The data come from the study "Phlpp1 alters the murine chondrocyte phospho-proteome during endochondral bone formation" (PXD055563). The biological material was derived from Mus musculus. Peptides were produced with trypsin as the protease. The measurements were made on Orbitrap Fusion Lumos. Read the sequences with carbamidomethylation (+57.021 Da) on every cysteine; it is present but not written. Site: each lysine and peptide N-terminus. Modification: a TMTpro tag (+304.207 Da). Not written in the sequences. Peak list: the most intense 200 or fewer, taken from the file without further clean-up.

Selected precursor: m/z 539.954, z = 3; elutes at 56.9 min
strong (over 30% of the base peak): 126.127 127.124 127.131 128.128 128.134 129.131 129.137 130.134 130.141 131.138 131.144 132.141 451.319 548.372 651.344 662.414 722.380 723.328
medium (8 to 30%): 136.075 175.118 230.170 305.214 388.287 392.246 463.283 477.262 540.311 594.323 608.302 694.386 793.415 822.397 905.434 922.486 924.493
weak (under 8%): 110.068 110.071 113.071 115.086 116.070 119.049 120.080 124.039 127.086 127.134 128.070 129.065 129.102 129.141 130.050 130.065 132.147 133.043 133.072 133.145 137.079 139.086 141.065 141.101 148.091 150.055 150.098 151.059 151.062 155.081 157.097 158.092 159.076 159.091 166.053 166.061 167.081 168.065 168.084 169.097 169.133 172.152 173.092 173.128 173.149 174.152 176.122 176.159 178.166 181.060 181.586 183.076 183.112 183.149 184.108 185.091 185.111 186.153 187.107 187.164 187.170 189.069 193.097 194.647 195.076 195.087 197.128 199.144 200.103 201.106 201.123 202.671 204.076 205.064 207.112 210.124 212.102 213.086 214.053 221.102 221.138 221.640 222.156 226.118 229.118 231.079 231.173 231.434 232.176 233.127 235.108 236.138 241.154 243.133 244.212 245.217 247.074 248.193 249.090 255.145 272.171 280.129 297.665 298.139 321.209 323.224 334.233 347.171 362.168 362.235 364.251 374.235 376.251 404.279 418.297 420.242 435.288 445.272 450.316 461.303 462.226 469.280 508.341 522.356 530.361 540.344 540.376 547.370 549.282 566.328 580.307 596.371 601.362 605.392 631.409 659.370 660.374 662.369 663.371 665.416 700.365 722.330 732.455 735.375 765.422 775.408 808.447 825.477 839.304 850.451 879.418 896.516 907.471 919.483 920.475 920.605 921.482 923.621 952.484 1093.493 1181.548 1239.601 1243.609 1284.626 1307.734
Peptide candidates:
1. GDMDVTM(ox)PK - 0.99
Modified residues: oxidation on M7 | Elemental formula: C56[13C]14H118N12[15N]4O22S2 | Monoisotopic mass: 1616.8399 Da | Bond coverage: 7 of 8 | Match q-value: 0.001 | Protein match: AHNAK nucleoprotein (Ahnak, E9Q616) | Protein positions: 1781-1789 | Neutral mass: 1616.840 Da | Stretches of unproven order: T6-M7
Matched peaks:
| m/z | ion |
|---|---|
| 126.127 | reporter |
| 127.124 | reporter |
| 127.131 | reporter |
| 127.134 | reporter |
| 128.128 | reporter |
| 128.134 | reporter |
| 129.131 | reporter |
| 129.137 | reporter |
| 129.141 | reporter |
| 130.134 | reporter |
| 130.141 | reporter |
| 131.138 | reporter |
| 131.144 | reporter |
| 132.141 | reporter |
| 132.147 | reporter |
| 133.145 | reporter |
| 173.128 | int(VT-28) |
| 183.112 | int(VT-18) |
| 201.123 | int(VT) |
| 231.079 | int(TM(ox)-18) |
| 247.074 | int(DM) |
| 249.090 | int(TM(ox)) |
| 305.214 | cleaved tag |
| 362.235 | b1 |
| 451.319 | y1 |
| 477.262 | b2 |
| 530.361 | y2-18 |
| 548.372 | y2 |
| 580.307 | a3 |
| 608.302 | b3 |
| 631.409 | y3-64 |
| 723.328 | b4 |
| 732.455 | y4-64 |
| 822.397 | b5 |
| 905.434 | b6-18 |
| 1239.601 | y8-17 |